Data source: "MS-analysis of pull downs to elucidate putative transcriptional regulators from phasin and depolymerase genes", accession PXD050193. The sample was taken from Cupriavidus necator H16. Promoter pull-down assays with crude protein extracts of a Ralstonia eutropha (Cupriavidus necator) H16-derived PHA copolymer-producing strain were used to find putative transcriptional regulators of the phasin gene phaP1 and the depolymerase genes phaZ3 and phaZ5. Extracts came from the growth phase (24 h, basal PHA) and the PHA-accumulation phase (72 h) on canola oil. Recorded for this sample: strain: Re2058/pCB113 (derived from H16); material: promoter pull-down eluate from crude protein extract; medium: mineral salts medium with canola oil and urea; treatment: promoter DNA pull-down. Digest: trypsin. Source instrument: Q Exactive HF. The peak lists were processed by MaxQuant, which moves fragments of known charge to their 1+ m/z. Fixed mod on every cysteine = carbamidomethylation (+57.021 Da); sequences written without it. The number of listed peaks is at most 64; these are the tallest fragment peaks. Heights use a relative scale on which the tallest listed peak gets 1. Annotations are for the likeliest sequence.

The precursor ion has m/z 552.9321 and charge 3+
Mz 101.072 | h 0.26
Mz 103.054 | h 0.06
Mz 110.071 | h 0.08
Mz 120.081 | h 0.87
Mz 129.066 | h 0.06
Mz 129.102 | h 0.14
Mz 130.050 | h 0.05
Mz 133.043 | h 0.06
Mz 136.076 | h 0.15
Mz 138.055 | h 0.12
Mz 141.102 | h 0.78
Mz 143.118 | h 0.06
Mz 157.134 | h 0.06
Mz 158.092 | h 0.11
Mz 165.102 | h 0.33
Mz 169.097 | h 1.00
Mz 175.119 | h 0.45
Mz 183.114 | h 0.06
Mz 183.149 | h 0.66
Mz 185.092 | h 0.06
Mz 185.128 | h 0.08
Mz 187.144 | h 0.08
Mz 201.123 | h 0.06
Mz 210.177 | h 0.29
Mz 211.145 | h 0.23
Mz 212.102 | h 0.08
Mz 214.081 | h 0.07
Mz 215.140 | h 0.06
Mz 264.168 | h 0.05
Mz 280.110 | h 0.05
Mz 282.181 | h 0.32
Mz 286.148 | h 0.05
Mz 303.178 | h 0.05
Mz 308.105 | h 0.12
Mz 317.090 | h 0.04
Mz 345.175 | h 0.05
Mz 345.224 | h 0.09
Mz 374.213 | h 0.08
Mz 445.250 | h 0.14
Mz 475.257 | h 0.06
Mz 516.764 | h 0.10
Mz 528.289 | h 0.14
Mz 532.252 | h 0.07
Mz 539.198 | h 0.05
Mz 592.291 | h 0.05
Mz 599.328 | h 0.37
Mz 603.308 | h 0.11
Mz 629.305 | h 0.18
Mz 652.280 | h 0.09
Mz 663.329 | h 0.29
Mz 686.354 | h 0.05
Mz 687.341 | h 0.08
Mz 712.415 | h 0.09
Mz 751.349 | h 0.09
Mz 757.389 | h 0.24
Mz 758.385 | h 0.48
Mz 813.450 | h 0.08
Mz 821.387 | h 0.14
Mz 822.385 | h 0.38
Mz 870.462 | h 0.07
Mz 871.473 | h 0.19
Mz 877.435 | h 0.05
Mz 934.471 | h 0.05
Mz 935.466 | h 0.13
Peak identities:
immonium F 120.08
y1+ 175.12
y6-CH4SO+ 599.33
y6+ 663.33
immonium Q 101.07
y4+ 445.25
y5-CH4SO+ 528.29
b2+ 308.11
y1-NH3+ 158.09
y7-CH4SO+ 712.42
b6+ 652.28
y3+ 374.21
immonium C(cam) 133.04
y2+ 303.18
SSGL internal 345.18
a2+ 280.11
y5+ 592.29
b5+ 539.20
y2-NH3+ 286.15
First choice: FCSSGLQTIAM(+15.99)AAQR - firm, 99%
Modifications: oxidation on M11
Molecular formula: C68H113N21O23S2
Monoisotopic mass: 1655.7760 Da
Precursor error: -0.9 ppm
Share of listed intensity explained: 31%
Backbone bonds with an ion: 9 of 14
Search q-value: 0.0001
Measured neutral mass: 1655.774 Da